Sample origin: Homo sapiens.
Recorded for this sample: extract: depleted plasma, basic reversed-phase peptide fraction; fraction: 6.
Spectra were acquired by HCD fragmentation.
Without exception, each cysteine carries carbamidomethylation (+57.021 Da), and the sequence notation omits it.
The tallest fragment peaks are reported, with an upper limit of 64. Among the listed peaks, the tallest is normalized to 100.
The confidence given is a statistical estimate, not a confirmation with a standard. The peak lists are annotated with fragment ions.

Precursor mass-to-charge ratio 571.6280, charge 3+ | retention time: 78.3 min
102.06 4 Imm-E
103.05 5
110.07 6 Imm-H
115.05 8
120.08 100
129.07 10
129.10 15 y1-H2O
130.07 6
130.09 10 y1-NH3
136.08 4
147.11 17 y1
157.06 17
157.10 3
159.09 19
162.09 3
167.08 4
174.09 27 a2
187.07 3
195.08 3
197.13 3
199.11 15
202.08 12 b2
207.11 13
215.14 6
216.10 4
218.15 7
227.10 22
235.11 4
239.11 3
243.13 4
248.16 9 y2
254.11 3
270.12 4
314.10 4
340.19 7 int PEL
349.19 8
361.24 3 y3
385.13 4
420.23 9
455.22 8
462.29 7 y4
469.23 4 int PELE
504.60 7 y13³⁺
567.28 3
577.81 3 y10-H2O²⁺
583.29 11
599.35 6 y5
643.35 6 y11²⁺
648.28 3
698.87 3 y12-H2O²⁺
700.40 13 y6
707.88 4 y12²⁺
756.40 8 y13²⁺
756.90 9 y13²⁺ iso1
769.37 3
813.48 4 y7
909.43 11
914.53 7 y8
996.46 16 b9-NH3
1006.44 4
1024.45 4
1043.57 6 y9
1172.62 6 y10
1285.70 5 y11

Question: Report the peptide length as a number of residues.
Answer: 15 residues in total.

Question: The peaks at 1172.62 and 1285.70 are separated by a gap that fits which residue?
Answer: They sit 113.08 apart, and that matches leucine or isoleucine (L/I) (residue mass 113.08).

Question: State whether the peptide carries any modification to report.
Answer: No reportable modification.

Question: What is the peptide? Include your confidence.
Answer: NSPELEETLTHTITK (high, 99%)